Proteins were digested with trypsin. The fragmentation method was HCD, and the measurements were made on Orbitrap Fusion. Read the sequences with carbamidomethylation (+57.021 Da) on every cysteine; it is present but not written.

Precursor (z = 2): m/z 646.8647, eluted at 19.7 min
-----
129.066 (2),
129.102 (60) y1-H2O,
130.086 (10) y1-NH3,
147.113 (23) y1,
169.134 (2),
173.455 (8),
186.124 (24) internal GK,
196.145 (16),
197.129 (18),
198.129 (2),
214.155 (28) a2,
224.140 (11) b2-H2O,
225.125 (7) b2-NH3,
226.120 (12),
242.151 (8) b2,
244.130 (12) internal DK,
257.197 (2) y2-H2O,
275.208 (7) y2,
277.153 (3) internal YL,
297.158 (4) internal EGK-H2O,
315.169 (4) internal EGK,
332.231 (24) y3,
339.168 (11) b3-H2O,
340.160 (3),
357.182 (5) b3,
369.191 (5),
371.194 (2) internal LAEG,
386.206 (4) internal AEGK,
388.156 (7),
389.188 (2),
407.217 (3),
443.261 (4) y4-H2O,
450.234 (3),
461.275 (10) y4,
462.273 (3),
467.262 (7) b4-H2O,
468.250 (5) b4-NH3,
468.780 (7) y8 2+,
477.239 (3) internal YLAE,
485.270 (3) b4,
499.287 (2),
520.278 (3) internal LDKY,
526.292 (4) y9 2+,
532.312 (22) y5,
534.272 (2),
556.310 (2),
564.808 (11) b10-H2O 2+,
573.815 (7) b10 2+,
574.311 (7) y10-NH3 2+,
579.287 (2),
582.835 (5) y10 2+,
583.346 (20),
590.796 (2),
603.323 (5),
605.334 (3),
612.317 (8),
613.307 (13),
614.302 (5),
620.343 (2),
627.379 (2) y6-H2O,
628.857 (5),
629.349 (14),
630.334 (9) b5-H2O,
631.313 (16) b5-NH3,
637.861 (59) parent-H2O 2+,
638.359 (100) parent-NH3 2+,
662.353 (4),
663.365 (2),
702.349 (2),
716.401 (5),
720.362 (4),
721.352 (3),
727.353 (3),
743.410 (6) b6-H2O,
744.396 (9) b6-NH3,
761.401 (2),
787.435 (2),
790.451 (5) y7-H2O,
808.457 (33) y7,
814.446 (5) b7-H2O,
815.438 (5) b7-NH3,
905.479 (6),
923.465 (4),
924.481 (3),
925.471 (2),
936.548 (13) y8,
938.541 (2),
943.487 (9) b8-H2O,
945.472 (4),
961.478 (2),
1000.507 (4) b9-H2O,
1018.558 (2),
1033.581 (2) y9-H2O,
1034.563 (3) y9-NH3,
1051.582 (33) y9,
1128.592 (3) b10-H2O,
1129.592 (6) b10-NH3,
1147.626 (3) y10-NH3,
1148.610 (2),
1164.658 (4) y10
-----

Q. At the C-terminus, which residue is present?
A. It is lysine (K).

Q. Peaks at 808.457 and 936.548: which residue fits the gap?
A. For a gap of 128.091, the match is lysine (K), with residue mass 128.095.

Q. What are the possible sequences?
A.
- QLDKYLAEGKK [99%]

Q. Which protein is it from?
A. 2-hydroxyglutaryl-CoA dehydratase D-component (hgdB, D5RC19), residues 21 to 31.

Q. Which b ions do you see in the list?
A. b2, b3, b4 and b10.

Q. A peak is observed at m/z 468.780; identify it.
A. m/z 468.780, ion y8 2+, the last 8 residues (KYLAEGKK), charge 2+.